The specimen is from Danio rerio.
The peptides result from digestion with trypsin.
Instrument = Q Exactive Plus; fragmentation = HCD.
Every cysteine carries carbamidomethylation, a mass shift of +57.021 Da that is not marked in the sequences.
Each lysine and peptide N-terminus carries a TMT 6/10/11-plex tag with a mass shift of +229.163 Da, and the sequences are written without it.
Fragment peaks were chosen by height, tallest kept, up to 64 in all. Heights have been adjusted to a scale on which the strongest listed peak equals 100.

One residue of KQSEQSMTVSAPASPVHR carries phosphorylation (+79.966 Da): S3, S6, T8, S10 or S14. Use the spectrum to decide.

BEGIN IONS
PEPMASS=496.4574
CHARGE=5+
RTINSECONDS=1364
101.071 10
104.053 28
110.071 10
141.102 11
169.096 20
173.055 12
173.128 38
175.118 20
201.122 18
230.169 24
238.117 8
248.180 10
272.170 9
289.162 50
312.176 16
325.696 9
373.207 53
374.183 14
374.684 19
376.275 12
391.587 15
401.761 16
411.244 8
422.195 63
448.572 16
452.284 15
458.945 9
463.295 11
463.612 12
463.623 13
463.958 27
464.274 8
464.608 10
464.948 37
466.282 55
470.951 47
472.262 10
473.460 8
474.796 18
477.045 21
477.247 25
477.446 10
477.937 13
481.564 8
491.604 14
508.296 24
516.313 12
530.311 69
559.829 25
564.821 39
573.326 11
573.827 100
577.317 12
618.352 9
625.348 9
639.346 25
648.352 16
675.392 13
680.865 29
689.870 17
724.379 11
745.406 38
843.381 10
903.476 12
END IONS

The site is S14, that is, KQSEQSMTVSAPAS(ph)PVHR. There is a fit between y7++ at 422.195 and y7 at 843.381 and S14, and none between y7++ at 422.195 and y7 at 843.381 and S10. Putting the modification on S14 matches y7++ at 422.195, b8++ at 689.870 and y7 at 843.381; putting it on T8 does not. y7++ at 422.195, b6++ at 573.827 and b7++ at 639.346 will fit S14 but will not fit S6.

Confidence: almost certain, 99%
Interpreted peaks: 101.071 [imm Q]; 104.053 [imm M]; 110.071 [imm H]; 141.102 [internal AP-CO]; 169.096 [internal AP]; 173.128 [internal TV-CO]; 175.118 [y1]; 201.122 [internal TV]; 230.169 [whole tag]; 289.162 [y5-H3PO4++]; 312.176 [y2]; 373.207 [y7-H3PO4++]; 401.761 [b3++]; 411.244 [y3]; 422.195 [y7++]; 466.282 [b4++]; 508.296 [y4]; 530.311 [b5++]; 564.821 [b6-H2O++]; 573.827 [b6++]; 577.317 [y5-H3PO4]; 639.346 [b7++]; 648.352 [y6-H3PO4]; 680.865 [b8-H2O++]; 689.870 [b8++]; 745.406 [y7-H3PO4]; 843.381 [y7]; 903.476 [y9-H3PO4]